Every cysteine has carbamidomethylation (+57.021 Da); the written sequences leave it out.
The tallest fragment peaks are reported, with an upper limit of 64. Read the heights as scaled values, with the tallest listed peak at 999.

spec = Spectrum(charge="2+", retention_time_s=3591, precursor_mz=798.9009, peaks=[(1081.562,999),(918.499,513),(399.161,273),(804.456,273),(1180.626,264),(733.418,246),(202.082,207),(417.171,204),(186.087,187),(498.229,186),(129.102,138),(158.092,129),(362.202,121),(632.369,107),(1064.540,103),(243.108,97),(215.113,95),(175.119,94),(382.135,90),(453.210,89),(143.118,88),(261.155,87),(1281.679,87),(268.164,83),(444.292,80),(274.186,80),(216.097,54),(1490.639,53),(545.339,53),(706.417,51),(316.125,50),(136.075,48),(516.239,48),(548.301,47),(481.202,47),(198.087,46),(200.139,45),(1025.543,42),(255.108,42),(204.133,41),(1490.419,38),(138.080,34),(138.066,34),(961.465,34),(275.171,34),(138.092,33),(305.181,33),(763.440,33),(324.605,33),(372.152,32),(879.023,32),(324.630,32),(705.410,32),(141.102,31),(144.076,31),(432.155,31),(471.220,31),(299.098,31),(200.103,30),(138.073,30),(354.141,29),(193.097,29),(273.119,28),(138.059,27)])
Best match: SNNTVYNATSTGIVR (99%)
Modified residues: none | Monoisotopic mass: 1595.7903 Da | Share of listed intensity explained: 69% | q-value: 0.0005 | Neutral mass: 1595.787 Da | Order taken from the database: S1-N2, G12-I13
Labelled peaks: 136.075 -> imm Y, 158.092 -> y(1)-NH3, 175.119 -> y(1), 186.087 -> int. NA, 198.087 -> int. NT-H2O, 202.082 -> b(2), 216.097 -> int. NT, 274.186 -> y(2), 299.098 -> b(3)-NH3, 316.125 -> b(3), 399.161 -> b(4)-H2O, 417.171 -> b(4), 444.292 -> y(4), 498.229 -> b(5)-H2O, 516.239 -> b(5), 545.339 -> y(5), 632.369 -> y(6), 733.418 -> y(7), 804.456 -> y(8), 918.499 -> y(9), 1064.540 -> y(10)-NH3, 1081.562 -> y(10), 1180.626 -> y(11), 1281.679 -> y(12)

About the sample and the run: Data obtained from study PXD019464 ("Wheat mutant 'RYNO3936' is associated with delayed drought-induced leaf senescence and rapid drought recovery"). Sample from Triticum aestivum. Wheat mutant RYNO3936 and its wild-type parent Tugela DN were subjected to water deficit stress and re-watering. Leaf proteomes were compared over time (day 0, 7, 14, 21) by iTRAQ LC-MS. The sample: material: leaf. Digestion was done with trypsin. Spectra from Orbitrap Fusion.